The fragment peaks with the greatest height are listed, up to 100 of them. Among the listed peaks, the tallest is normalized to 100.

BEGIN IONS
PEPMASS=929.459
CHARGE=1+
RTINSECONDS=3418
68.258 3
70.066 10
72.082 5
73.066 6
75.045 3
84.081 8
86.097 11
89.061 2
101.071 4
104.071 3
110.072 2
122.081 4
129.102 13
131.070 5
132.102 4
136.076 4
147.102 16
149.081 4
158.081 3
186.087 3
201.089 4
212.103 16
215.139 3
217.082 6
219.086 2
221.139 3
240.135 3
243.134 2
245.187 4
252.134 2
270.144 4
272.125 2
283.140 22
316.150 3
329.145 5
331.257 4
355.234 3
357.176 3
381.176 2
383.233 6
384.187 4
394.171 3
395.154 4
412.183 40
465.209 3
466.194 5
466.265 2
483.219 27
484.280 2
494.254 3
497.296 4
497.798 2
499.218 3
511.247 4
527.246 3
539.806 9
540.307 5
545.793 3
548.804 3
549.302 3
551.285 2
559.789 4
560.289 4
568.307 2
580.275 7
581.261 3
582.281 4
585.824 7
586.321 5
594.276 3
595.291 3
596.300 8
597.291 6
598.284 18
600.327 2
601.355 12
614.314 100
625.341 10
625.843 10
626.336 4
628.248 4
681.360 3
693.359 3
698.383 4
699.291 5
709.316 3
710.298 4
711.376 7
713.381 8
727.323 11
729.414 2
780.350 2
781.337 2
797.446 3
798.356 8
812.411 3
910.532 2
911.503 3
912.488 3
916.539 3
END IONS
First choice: SEVPNAEAL [99%]
Mods: none
Elemental formula: C39H64N10O16
From protein: Myosin-IIIb (MYO3B, Q8WXR4)
Protein positions: 629-637
Species: Homo sapiens
Measured neutral mass: 928.452 Da
Ions assigned:
y1 132.102
y6 614.314
y7 713.381
b2 217.082
b3 316.150
b5 527.246
b6 598.284
b7 727.323
b8 798.356
y6-H2O 596.300
y6-NH3 597.291
b6-H2O 580.275
b6-NH3 581.261
b7-H2O 709.316
b7-NH3 710.298
b8-H2O 780.350
b8-NH3 781.337
internal AEA 272.125
internal PNA 283.140
internal PNAE 412.183
internal PNAEA 483.219
imm. P 70.066
imm. V 72.082
imm. L/I 86.097

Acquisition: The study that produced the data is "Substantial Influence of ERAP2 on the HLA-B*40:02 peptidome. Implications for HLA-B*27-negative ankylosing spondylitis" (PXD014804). Source organism: Homo sapiens. Conditions of this sample: strain: HMy2.C1R transfected with HLA-B*40:02; material: B lymphoblastoid cells; extract: HLA class I-bound peptides (W6/32 immunoaffinity, acid elution). No protease was used to prepare these peptides. Run on Q Exactive, fragmented with HCD.